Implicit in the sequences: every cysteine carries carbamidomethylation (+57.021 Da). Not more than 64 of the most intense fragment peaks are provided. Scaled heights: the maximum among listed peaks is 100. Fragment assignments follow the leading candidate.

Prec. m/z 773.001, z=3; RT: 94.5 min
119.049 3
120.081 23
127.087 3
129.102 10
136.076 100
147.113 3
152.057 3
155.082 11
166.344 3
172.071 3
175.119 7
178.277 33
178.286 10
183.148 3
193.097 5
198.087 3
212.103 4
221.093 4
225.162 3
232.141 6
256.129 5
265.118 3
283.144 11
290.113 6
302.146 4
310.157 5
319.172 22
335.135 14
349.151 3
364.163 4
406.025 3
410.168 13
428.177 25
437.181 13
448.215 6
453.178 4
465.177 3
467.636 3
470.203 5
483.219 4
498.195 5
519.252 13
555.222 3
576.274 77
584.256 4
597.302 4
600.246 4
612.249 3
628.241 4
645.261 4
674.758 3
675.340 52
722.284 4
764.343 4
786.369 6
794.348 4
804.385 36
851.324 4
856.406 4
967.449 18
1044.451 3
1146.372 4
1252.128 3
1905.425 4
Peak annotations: y1 +R = 175.12; y2 +G = 232.14; y3 +S = 319.17; y4 +E = 448.22; y5 +A = 519.25; y6 +G = 576.27; y7 +V = 675.34; y8 +E = 804.39; y9 +Y = 967.45; b2 +YG = 221.09; b3 +N = 335.14; b4 +Y = 498.20; b5 +F = 645.26; y3-NH3 = 302.15; y8-H2O = 786.37; b5-NH3 = 628.24; a2 = 193.10; a4 = 470.20; PG-CO internal = 127.09; PG internal = 155.08; GN internal = 172.07; PGT internal = 256.13; PGTGD internal = 428.18; immonium F = 120.08; immonium Y = 136.08
Assignment: YGNYFFPGTGDMYEVGAESGR
Conf.: confident, 99%
Elemental formula: C104H141N25O34S
Protein's organism: Mus musculus
Measured neutral mass: 2315.981 Da
Residues the ladder does not order: Y1-G2, F6-M12

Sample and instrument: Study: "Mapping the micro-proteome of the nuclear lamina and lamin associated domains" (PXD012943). Sample species: Mus musculus. Nuclei isolated, lysed in urea, trypsin digested, biotinylated peptides enriched with anti-biotin antibody (BioSITe), C18 desalted; nanoLC-MS/MS on Orbitrap Fusion Lumos, 95 min gradient, HCD. The digesting enzyme was trypsin. Fragmentation by HCD.